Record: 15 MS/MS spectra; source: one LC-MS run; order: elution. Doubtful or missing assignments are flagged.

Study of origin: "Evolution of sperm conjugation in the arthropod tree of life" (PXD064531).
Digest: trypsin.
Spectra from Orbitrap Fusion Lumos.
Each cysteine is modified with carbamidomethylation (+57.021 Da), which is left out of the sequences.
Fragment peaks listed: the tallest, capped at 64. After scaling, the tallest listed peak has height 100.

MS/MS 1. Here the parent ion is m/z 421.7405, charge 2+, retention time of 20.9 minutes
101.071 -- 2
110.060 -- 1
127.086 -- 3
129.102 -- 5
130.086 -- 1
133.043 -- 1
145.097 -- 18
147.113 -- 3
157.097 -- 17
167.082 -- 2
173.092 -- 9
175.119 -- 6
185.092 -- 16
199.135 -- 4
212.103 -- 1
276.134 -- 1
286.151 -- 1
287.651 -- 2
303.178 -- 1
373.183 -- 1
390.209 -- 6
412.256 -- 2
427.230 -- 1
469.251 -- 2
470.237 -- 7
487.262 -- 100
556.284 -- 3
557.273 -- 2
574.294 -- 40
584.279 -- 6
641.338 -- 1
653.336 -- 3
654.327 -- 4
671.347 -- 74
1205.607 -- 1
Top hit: no reliable match

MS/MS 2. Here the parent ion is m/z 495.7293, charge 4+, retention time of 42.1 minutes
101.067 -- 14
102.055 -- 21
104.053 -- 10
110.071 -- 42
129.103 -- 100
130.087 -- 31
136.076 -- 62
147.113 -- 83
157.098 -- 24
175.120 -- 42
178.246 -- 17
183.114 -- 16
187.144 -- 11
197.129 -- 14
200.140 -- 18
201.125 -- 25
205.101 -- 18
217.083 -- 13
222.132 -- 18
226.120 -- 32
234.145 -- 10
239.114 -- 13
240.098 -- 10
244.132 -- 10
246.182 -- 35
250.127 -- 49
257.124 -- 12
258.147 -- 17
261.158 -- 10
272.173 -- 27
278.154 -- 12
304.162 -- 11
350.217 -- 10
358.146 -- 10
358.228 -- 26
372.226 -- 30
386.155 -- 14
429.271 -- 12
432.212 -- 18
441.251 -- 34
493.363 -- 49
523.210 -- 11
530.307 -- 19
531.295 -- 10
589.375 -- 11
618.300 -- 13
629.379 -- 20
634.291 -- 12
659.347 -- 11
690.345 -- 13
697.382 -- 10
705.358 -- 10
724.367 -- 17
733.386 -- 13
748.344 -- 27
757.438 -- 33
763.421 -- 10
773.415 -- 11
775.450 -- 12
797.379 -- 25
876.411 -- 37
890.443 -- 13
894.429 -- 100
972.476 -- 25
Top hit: no peptide assigned

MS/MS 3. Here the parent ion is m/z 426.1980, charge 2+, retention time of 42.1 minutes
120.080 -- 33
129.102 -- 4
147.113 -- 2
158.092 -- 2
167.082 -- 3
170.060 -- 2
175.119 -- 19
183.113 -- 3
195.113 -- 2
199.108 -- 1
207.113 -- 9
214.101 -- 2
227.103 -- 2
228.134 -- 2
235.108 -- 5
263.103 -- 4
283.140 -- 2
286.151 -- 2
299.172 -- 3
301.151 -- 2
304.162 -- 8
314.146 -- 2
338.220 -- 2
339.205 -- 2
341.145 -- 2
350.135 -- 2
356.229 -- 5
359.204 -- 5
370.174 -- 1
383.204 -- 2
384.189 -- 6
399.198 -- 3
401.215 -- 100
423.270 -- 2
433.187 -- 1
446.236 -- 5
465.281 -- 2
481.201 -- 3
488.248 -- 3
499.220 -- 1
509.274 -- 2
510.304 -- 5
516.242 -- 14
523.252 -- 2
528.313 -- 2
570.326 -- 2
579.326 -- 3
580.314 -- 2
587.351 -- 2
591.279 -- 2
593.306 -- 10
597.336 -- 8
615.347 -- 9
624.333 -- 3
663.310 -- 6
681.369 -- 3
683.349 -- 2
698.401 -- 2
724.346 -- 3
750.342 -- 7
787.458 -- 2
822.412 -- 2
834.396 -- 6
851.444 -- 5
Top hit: FSTDPER
Chance of being right: 0.85
Runners-up: something unlisted, 0.15
Molecular formula: C36H54N10O14; Theoretical neutral mass: 850.3821 Da; Precursor mass error: -0.8 ppm
Peaks accounted for:
mz,ion
120.080,immonium F
158.092,y1-NH3
175.119,y1
199.108,internal-PE-CO
207.113,a2
227.103,internal-PE
235.108,b2
286.151,y2-H2O
304.162,y2
383.204,y3-H2O
384.189,y3-NH3
401.215,y3
499.220,y4-NH3
516.242,y4
Probable co-eluting peptide: QMFSPSR (2+, m/z 426.70): y3 359.204, y4 446.236, y5 593.306, y6 724.346

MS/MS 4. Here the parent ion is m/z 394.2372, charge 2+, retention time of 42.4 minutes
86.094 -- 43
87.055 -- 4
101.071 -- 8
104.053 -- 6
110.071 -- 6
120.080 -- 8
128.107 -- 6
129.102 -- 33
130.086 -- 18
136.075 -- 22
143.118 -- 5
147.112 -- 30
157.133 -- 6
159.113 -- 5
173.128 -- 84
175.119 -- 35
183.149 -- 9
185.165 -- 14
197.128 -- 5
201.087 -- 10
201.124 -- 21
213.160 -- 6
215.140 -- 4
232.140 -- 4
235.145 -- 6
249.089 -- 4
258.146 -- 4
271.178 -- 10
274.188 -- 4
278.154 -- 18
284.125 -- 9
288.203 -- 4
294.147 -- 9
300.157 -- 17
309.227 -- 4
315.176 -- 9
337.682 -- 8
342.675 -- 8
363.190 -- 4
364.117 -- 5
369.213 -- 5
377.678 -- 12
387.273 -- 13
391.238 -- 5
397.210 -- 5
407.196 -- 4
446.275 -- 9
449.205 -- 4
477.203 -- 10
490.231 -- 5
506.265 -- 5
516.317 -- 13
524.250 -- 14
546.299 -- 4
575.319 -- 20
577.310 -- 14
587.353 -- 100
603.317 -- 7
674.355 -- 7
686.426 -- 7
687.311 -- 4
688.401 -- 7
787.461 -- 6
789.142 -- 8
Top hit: VLETGIR
Chance of being right: 0.75
Runners-up: something unlisted, 0.25
Peaks accounted for:
mz,ion
175.119,y1
185.165,a2
213.160,b2
271.178,y2-NH3
288.203,y2
446.275,y4
575.319,y5
688.401,y6

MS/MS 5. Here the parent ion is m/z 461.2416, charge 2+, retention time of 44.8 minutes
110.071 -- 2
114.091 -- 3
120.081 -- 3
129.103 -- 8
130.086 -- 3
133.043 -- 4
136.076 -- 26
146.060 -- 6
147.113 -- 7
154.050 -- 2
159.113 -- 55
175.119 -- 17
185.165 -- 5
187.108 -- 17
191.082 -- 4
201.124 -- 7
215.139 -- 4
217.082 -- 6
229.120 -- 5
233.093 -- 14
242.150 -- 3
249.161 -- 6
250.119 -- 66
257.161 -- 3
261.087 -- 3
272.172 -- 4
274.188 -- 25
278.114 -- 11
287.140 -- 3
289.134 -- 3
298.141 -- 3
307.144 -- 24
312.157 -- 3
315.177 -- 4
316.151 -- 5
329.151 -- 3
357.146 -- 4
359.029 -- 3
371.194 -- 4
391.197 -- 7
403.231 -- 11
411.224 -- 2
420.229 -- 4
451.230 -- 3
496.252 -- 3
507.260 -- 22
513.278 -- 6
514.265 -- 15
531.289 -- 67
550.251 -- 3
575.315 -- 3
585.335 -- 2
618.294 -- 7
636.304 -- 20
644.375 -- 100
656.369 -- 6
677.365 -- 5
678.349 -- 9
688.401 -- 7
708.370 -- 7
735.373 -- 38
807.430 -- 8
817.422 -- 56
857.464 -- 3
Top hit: NYIQEVR
Chance of being right: 0.95
Molecular formula: C40H64N12O13; Theoretical neutral mass: 920.4716 Da; Precursor mass error: -3.2 ppm
Peaks accounted for:
mz,ion
136.076,immonium Y
175.119,y1
201.124,internal-EV-CO
229.120,internal-EV
242.150,internal-IQ
250.119,a2
257.161,y2-NH3
261.087,b2-NH3
274.188,y2
278.114,b2
371.194,internal-IQE
391.197,b3
403.231,y3
513.278,y4-H2O
514.265,y4-NH3
531.289,y4
644.375,y5
807.430,y6

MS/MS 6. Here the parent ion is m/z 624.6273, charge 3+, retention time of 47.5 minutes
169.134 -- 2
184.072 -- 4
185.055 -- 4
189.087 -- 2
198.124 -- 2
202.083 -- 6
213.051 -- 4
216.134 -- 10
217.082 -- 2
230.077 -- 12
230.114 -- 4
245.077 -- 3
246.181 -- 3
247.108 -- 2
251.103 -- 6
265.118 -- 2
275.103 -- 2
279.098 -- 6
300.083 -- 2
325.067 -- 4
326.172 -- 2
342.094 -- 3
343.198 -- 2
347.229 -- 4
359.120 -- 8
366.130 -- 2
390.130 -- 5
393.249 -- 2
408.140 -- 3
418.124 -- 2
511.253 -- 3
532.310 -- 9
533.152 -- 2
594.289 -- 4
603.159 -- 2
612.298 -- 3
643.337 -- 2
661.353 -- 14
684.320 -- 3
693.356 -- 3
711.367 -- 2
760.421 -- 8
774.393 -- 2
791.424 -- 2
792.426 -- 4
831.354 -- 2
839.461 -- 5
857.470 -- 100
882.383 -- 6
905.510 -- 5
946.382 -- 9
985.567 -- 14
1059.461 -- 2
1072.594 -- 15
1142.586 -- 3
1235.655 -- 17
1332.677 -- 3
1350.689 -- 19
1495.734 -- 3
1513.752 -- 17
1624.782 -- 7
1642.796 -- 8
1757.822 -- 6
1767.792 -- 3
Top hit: not identified

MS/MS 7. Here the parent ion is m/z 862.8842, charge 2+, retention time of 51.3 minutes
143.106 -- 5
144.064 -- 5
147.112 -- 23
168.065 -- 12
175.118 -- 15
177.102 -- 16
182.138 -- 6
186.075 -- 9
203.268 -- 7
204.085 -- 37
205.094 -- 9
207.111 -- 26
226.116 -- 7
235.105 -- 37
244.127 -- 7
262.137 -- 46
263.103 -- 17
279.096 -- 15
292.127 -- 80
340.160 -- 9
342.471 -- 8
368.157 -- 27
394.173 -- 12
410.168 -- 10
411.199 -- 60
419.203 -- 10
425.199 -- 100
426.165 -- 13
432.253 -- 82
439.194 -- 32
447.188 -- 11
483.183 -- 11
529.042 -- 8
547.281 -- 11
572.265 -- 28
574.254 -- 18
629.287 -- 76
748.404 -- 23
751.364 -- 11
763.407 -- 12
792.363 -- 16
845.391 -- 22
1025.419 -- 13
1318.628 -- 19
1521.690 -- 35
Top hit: unidentified

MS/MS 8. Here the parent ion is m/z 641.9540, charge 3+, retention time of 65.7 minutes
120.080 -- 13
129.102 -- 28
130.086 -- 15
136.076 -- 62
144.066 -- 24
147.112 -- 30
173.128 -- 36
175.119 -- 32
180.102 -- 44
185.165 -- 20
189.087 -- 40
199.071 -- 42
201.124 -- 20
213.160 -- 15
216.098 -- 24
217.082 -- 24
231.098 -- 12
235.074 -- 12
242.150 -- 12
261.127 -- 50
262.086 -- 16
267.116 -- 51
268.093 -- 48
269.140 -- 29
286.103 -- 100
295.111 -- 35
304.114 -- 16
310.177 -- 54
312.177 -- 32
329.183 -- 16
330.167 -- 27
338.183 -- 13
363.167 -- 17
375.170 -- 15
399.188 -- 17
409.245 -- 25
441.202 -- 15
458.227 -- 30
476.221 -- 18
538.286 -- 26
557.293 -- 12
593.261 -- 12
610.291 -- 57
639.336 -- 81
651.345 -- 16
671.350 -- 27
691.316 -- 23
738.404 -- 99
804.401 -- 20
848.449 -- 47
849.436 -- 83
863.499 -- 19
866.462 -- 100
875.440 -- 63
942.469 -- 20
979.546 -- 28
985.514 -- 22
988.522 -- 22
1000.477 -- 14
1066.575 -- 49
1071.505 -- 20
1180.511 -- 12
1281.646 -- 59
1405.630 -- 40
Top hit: not identified

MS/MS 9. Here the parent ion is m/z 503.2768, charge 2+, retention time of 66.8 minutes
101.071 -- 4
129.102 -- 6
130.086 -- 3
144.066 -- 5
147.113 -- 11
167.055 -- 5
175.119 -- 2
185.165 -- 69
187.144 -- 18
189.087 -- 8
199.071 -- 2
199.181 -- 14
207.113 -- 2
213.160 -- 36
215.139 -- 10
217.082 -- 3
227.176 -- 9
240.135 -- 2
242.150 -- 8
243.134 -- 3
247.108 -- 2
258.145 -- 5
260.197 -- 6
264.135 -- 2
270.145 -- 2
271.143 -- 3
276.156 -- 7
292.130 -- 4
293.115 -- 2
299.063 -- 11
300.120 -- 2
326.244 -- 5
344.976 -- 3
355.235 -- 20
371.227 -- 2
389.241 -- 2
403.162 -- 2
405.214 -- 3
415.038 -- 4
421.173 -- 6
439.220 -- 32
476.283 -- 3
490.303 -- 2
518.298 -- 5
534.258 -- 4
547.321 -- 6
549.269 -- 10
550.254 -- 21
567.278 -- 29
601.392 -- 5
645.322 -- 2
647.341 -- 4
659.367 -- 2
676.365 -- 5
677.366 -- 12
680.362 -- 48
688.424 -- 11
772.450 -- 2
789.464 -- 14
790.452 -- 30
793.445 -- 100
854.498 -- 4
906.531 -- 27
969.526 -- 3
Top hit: DTTSVLELK
Chance of being right: 0.90
Molecular formula: C43H76N10O17; Theoretical neutral mass: 1004.5390 Da; Precursor mass error: +0.1 ppm
Peaks accounted for:
mz,ion
129.102,y1-H2O
130.086,y1-NH3
147.113,y1
189.087,a2
199.071,b2-H2O
217.082,b2
260.197,y2
300.120,b3-H2O
371.227,y3-H2O
389.241,y3
601.392,y5
688.424,y6
772.450,y7-NH3
789.464,y7

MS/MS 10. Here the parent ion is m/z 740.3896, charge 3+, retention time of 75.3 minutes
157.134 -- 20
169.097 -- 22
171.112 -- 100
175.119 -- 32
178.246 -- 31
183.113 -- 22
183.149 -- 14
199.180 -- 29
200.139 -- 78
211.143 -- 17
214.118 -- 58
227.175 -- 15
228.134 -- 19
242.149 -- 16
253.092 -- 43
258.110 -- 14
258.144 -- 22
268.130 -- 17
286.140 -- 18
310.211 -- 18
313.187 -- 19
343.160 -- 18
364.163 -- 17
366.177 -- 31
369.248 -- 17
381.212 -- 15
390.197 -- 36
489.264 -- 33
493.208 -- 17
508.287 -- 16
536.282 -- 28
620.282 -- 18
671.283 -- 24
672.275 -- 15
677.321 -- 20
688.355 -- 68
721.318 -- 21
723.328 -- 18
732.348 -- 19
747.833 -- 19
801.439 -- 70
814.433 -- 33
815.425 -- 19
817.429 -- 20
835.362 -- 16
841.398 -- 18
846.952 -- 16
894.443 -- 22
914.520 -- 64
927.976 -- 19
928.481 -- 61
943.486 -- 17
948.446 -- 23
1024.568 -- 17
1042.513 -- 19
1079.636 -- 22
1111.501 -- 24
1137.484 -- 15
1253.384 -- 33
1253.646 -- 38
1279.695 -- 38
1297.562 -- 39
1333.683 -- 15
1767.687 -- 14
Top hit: unknown
A peptide near this m/z would explain some peaks: ALGEYLNEVEGCK (2+, m/z 741.35): b3 242.149, y3 364.163, y4 493.208, y6 721.318, y7 835.362, y8 948.446, y9 1111.501

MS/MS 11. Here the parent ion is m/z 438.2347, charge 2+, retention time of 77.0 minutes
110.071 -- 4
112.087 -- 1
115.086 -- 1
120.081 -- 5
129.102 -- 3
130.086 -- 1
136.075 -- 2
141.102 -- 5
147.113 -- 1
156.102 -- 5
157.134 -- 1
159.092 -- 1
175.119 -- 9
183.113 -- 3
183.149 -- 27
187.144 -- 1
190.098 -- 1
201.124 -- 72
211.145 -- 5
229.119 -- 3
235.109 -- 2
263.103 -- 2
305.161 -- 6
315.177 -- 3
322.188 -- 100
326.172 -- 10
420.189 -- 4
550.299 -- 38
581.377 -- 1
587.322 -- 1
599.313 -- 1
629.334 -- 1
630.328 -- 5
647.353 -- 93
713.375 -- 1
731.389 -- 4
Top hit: DIPIDFR
Chance of being right: 0.45
Runners-up: something unlisted, 0.55
Peaks accounted for:
mz,ion
112.087,immonium R-NH3
120.081,immonium F
175.119,y1
183.149,internal-IP-CO
201.124,a2
211.145,internal-IP
229.119,b2
235.109,internal-DF-CO
263.103,internal-DF
305.161,y2-NH3
315.177,y5-H2O^2
322.188,y2
326.172,b3
420.189,y3-NH3
550.299,y4
630.328,y5-NH3
647.353,y5

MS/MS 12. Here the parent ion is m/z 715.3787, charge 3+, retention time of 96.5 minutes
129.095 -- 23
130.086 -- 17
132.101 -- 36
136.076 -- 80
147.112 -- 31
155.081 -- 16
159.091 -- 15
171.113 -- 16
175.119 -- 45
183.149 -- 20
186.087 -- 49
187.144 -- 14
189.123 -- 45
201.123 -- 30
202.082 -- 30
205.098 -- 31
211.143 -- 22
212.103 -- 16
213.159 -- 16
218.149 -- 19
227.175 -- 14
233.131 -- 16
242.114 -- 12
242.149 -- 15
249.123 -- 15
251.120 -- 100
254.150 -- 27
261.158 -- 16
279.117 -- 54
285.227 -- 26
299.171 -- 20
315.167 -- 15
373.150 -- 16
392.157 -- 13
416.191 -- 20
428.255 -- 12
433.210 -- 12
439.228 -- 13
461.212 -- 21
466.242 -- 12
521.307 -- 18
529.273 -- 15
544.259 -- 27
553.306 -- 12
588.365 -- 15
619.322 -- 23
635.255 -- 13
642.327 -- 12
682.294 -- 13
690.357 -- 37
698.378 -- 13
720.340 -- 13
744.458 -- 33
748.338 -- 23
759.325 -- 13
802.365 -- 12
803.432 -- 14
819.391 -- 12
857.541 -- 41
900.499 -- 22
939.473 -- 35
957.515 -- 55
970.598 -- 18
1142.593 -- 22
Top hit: ATVMTISLGQGQGPIAAEMIR
Chance of being right: 0.90
Molecular formula: C91H158N26O29S2; Theoretical neutral mass: 2143.1129 Da; Precursor mass error: +0.6 ppm
Peaks accounted for:
mz,ion
155.081,b2-H2O
175.119,y1
254.150,b3-H2O
619.322,y5
690.357,y6
803.432,y7
900.499,y8
957.515,y9
1142.593,y11
Probable co-eluting peptide: FGANAILGVSLAVAK (2+, m/z 715.92): y1 147.112, b2 205.098, y2 218.149, b5 461.212, y6 588.365, y8 744.458, y9 857.541

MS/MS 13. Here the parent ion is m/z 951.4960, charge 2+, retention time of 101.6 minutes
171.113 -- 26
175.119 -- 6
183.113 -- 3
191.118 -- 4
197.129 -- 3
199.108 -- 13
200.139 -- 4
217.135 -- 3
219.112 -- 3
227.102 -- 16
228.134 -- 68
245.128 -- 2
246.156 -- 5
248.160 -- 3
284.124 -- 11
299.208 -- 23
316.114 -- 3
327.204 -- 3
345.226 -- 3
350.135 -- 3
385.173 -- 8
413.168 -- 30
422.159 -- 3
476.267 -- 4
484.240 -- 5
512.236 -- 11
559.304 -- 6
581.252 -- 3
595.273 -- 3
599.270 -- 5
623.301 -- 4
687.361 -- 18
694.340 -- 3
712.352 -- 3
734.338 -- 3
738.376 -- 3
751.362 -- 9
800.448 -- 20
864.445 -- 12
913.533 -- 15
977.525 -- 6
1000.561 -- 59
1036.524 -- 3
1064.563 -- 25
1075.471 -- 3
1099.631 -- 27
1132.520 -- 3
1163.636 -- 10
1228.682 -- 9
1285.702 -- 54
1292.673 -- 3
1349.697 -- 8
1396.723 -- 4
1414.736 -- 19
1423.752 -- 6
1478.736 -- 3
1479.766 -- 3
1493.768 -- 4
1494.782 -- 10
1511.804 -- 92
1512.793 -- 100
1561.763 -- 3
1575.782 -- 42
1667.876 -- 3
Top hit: no confident match

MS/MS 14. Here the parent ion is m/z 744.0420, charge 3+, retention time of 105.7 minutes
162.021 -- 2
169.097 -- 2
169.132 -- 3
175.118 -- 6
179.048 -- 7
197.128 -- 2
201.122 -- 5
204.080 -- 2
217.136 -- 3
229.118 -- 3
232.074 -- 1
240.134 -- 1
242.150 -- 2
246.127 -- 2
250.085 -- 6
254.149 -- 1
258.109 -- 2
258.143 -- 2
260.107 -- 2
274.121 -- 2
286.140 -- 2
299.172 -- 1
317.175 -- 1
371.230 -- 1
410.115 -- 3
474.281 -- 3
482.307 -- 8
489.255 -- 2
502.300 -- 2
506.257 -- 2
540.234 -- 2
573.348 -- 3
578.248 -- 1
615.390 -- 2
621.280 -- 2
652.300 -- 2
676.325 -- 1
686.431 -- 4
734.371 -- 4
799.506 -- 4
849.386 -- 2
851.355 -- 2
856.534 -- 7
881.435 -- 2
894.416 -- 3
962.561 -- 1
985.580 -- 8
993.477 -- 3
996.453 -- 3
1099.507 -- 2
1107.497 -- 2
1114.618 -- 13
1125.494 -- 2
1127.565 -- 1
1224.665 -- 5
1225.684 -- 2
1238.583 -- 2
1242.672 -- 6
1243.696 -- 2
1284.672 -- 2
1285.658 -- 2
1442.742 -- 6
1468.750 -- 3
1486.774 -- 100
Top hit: no reliable match
A peptide near this m/z would explain some peaks: APPEEQLEVLEFDLDTETR (3+, m/z 744.36): b2 169.097, y1 175.118, y4 506.257, y5 621.280, y6 734.371, b8 894.416, y10 1238.583

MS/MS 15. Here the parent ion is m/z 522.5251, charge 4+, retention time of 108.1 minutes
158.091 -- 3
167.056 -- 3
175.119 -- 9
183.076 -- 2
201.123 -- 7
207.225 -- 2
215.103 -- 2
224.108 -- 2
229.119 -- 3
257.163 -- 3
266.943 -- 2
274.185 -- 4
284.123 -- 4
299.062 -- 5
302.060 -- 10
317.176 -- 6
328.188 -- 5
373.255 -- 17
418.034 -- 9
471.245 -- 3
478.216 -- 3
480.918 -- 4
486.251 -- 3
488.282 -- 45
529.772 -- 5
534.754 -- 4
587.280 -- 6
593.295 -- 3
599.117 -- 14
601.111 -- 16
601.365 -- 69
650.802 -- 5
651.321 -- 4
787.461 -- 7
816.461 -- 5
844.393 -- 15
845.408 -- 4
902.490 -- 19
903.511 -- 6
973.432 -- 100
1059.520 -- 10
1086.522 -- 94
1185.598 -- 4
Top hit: unknown